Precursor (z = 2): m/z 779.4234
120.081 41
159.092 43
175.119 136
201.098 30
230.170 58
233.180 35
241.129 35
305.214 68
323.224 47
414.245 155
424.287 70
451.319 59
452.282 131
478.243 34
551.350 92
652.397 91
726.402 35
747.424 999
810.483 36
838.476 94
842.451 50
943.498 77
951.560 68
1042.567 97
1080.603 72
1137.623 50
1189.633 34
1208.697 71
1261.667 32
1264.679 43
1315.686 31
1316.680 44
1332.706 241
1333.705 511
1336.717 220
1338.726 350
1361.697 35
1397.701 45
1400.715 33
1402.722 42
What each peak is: F immonium = 120.081, W immonium = 159.092, y1+ = 175.119, tag ion = 305.214, y4-CH4SO+ = 414.245, a1+ = 424.287, b1+ = 452.282, y4+ = 478.243, b2+ = 551.350, b3+ = 652.397, precursor-CH4SO++ = 747.424, a4+ = 810.483, b4+ = 838.476, y7-CH4SO+ = 842.451, y8-CH4SO+ = 943.498, b5+ = 951.560, y9-CH4SO+ = 1042.567, b6+ = 1080.603, b7+ = 1137.623
Peptide candidates:
1) (+304.21)-FVTWIEGVM(+15.99)R	99%
Modified residues: a TMTpro tag on the N-terminus and oxidation on M9 | Calculated monoisotopic mass: 1556.8346 Da | From protein: Plasminogen (PLG, P00747) | Residues: 799-808 | Observed mass: 1556.832 Da | Order not shown by the fragments: V8-M9

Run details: Sample: Homo sapiens. Digest: trypsin. These are HCD spectra acquired on Orbitrap Exploris 480.